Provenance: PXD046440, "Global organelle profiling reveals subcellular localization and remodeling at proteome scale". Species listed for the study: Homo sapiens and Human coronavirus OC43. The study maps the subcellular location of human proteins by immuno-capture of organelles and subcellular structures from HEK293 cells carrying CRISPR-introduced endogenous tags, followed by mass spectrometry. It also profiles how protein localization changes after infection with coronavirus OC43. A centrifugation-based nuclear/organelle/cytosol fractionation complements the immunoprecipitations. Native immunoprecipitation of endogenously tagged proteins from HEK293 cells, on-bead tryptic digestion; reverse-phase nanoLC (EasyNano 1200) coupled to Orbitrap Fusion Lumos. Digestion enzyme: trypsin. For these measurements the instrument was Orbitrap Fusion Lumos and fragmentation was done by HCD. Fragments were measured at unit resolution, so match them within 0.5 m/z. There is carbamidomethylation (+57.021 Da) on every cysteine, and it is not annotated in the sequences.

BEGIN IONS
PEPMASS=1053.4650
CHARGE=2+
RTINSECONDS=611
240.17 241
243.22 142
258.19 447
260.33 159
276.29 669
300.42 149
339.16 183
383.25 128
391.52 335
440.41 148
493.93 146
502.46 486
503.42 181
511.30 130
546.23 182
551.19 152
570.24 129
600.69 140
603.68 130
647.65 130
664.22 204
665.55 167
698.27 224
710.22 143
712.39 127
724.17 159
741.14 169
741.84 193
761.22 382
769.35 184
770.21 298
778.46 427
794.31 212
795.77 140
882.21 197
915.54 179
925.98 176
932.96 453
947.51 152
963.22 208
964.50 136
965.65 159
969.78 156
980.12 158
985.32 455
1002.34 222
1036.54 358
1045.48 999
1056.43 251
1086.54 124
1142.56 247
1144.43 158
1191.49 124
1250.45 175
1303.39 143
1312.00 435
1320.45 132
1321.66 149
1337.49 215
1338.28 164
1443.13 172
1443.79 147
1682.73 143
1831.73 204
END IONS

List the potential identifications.
IETSSNHSQASSVNGTDDEK (high)

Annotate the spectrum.
243.22: b2, 258.19: y2-H2O, 276.29: y2, 391.52: y3, 664.22: y6, 769.35: b7, 778.46: y7, 882.21: y17²⁺, 947.51: y9-NH3, 964.50: y9, 1142.56: b11, 1250.45: y12, 1337.49: y13

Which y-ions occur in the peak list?
y2, y3, y6, y7, y9, y12, y13 and y17.